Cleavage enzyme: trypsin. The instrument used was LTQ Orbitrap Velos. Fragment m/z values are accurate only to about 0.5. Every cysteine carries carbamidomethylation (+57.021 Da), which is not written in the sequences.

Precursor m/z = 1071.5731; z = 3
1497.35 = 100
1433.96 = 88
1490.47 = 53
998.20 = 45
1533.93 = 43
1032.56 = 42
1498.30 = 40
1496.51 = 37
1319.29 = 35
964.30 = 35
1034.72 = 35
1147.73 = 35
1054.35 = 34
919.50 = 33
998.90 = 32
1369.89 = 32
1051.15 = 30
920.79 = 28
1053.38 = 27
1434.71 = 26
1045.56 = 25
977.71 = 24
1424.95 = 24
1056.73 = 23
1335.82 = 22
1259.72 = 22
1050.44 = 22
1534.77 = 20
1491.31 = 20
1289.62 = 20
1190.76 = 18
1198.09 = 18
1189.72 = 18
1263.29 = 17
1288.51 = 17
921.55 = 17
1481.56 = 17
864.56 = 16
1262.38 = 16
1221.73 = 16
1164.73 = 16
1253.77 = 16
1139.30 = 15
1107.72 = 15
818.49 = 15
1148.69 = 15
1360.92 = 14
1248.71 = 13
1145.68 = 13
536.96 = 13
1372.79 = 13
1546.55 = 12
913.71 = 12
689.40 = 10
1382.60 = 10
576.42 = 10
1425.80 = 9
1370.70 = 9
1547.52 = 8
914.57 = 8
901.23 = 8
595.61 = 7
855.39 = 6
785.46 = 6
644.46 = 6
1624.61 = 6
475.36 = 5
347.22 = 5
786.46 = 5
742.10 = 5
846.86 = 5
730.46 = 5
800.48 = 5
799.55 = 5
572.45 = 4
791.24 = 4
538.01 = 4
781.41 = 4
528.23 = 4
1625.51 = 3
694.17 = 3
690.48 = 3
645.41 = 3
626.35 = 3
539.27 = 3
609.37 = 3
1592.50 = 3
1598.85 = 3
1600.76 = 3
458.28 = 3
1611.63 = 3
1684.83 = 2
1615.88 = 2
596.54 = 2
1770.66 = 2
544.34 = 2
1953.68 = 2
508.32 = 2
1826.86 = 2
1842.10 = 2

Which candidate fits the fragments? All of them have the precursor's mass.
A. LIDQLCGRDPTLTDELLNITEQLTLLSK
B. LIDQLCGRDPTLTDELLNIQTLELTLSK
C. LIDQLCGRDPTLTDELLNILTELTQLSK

Answer: C
Count of matched b and y ions: 18 for A, 20 for B and 28 for C.

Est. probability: 99%
Annotated peaks: 347.22: y3, 475.36: y4, 576.42: y5, 689.40: y6, 818.49: y7, 919.50: y8, 1032.56: y9, 1145.68: y10, 1259.72: y11, 1372.79: y12, 1382.60: b12, 1598.85: b14, 864.56: b15++, 920.79: b16++, 977.71: b17++, 1034.72: b18++, 1147.73: b20++, 1198.09: b21++, 1319.29: b23++, 1369.89: b24++, 1433.96: b25++, 1490.47: b26++, 1533.93: b27++, 458.28: y4-NH3, 1053.38: b9-H2O, 855.39: b15-H2O++, 1253.77: b22-H2O++, 1360.92: b24-H2O++, 1424.95: b25-H2O++, 1481.56: b26-H2O++, 690.48: y6 iso1